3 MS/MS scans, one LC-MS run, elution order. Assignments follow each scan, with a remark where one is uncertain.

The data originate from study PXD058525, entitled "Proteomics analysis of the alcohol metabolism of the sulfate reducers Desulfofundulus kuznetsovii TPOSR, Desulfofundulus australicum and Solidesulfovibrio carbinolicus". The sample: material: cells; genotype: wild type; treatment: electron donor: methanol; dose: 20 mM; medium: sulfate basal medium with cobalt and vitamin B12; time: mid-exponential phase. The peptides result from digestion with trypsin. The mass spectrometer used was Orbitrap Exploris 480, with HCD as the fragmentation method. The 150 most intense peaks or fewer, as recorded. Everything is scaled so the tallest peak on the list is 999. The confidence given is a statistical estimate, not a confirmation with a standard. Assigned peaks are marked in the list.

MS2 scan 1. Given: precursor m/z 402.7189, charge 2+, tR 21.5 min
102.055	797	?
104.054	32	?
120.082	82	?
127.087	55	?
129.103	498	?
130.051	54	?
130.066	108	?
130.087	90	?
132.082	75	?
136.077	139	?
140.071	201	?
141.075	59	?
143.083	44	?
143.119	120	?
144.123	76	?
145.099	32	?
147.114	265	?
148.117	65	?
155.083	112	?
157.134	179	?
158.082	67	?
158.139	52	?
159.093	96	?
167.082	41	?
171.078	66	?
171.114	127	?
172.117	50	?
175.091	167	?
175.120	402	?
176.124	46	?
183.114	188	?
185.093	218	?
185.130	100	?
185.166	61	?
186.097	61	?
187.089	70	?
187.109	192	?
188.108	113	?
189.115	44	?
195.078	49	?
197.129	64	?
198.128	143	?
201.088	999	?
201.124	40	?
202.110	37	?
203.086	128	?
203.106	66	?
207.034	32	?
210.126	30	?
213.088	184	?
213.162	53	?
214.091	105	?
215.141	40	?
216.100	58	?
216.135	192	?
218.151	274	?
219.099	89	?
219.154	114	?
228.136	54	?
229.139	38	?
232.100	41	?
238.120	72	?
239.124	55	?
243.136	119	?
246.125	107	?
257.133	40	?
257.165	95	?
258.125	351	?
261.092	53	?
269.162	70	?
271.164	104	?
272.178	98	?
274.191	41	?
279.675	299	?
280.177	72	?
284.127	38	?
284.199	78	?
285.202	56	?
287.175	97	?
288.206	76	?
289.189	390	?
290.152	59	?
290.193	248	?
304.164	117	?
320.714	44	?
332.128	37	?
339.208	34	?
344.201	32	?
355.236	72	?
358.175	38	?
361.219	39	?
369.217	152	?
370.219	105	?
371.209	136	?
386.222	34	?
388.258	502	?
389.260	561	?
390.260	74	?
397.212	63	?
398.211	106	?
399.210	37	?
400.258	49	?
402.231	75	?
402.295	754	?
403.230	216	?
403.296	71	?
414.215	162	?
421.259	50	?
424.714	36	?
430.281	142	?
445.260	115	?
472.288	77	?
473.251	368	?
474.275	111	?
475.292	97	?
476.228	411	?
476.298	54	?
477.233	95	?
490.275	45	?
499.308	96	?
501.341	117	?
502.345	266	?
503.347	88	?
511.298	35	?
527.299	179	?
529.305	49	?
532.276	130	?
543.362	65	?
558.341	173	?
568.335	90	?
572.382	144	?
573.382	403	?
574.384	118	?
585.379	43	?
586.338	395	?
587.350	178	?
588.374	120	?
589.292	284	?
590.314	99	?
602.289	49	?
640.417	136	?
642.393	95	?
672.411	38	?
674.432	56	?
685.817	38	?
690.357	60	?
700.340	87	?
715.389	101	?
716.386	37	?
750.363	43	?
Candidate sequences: no reliable match

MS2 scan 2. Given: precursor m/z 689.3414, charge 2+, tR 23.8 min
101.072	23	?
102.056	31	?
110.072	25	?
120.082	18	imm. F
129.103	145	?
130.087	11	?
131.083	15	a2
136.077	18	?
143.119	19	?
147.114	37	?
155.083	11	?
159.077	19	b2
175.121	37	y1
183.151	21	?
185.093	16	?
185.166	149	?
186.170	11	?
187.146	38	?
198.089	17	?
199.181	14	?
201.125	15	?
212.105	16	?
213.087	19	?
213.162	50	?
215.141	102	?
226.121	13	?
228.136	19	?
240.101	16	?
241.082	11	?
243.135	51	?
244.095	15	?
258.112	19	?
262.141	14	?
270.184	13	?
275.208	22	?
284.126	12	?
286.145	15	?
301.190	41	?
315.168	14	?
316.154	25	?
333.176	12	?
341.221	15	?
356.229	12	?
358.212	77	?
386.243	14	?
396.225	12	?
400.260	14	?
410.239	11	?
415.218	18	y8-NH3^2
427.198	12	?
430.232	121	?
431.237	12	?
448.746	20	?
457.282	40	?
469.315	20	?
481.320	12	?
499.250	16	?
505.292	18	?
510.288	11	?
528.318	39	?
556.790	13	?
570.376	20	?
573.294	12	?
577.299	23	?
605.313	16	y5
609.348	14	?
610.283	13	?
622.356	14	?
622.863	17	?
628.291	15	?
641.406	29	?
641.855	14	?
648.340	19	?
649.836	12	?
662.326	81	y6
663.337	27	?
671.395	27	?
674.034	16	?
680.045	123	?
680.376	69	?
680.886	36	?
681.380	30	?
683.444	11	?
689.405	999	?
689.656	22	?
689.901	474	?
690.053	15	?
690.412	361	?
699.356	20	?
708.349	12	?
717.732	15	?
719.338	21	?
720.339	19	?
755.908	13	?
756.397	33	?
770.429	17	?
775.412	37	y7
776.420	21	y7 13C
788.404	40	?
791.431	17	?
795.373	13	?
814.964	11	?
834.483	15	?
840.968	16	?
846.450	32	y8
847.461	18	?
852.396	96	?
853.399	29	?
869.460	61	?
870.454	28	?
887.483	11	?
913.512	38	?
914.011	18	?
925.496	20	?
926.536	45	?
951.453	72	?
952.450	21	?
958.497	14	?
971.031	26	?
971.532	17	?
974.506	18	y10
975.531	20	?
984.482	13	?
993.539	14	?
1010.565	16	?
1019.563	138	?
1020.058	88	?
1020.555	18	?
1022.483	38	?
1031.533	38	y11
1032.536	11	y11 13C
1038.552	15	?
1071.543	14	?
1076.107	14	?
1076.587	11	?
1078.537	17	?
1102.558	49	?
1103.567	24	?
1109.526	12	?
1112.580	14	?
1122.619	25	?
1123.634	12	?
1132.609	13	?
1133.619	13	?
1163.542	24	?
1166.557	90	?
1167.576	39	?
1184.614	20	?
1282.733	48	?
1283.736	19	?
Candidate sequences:
- SASTGGAALGPDAFR	90%
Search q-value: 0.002

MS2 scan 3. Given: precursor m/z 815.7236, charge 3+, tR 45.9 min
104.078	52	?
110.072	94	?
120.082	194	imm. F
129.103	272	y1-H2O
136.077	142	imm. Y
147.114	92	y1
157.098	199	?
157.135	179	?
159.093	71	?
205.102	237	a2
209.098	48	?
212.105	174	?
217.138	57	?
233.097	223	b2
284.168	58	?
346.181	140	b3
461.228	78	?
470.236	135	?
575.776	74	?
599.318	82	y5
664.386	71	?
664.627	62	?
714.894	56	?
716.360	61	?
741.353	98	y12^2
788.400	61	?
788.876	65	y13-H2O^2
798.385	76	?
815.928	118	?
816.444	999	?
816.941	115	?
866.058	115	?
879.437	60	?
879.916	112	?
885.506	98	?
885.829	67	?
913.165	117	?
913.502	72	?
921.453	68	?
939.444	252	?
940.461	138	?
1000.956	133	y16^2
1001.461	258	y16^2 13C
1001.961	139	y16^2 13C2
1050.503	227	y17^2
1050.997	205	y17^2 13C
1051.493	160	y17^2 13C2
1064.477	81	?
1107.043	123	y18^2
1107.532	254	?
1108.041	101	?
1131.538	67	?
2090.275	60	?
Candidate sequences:
- TMLVNEYIERYDGFDGFFTK	90%
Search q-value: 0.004